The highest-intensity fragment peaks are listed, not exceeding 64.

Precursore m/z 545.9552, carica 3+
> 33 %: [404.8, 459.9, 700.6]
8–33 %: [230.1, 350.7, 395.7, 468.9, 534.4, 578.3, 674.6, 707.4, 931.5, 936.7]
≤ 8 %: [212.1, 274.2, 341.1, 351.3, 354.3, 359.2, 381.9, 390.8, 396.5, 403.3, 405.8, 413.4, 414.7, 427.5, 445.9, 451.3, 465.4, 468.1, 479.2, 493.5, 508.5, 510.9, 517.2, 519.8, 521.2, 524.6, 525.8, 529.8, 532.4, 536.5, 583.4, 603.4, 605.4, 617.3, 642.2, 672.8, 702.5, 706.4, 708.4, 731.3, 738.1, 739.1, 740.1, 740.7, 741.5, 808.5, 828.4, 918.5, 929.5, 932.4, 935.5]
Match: [TMTpro]-SSVETQPAEEVR (confident, 99%)
Modified residues: a TMTpro tag on the N-terminus | Cleavages seen: 8 of 11 | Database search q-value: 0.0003 | Measured neutral mass: 1634.844 Da | Order not fixed by the main ion series: S1-V3, V11-R12
Peak annotations: y2 = 274.2 | y3 = 403.3 | y4 = 532.4 | y5 = 603.4 | y6 = 700.6 | y6++ = 350.7 | y7 = 828.4 | y8 = 929.5 | y8++ = 465.4 | b3 = 578.3 | b4 = 707.4 | b5 = 808.5 | b5++ = 404.8 | b6 = 936.7 | b6++ = 468.9 | b6-H2O++ = 459.9 | a2 = 451.3 | b4 iso1 = 708.4

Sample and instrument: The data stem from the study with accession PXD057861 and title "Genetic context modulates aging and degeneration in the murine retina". The sample comes from Mus musculus. The sample: material: retina; mixed conditions: nine mouse strains at 4, 12 and 18 months, both sexes, plus pooled carrier channel. Protease: trypsin. The measurements used Orbitrap Eclipse as the mass spectrometer and CID for fragmentation. The fragment scans are low resolution (about ±0.5 m/z).